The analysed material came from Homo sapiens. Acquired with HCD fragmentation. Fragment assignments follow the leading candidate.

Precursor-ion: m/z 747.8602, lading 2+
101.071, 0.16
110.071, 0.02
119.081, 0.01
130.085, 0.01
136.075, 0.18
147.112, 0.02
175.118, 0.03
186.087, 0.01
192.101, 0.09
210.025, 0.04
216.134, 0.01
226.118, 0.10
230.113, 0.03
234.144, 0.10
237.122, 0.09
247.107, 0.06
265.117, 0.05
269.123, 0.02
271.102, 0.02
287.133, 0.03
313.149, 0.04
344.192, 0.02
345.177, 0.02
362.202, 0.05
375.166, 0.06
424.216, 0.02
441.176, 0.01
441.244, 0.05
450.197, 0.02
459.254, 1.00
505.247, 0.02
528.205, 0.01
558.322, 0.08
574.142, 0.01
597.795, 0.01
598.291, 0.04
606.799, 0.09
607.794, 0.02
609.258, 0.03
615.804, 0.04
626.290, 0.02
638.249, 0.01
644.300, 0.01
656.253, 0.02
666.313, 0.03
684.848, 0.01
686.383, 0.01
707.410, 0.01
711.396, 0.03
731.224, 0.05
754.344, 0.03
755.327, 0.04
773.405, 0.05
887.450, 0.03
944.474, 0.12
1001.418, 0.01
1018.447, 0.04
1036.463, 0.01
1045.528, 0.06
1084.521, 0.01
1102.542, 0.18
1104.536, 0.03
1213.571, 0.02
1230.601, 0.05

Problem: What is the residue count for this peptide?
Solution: Residues: 14.

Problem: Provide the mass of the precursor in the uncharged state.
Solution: 1493.706 Da [(m/z − 1.00728) × 2].

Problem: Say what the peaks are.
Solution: imm(Q) 101.07; y1-NH3 130.09; imm(Y) 136.08; y1 147.11; internal QG 186.09; y2-H2O 216.13; internal PQ 226.12; internal TQ 230.11; y2 234.14; a2 237.12; b2-H2O 247.11; b2 265.12; internal TQG-H2O 269.12; internal TQG 287.13; internal PQS 313.15; y3-H2O 344.19; y3-NH3 345.18; y3 362.20; b3-H2O 375.17; y4-H2O 441.24; b4 450.20; y4 459.25; y5 558.32; y12-H2O^2 606.80; y12^2 615.80; y6 686.38; y7 773.41; y8 887.45; y9 944.47; b10-H2O 1018.45; b10 1036.46; y10 1045.53; y11 1102.54; y12-NH3 1213.57; y12 1230.60

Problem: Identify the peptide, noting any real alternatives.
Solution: YTQGTGNSQVPQSK, probability 99%

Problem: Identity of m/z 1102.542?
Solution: m/z 1102.542: y11, the last 11 residues (GTGNSQVPQSK), charge 1+.

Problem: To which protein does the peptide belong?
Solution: Cyclin-dependent kinase 2-associated protein 1 (CDK2AP1, O14519), residues 49 to 62.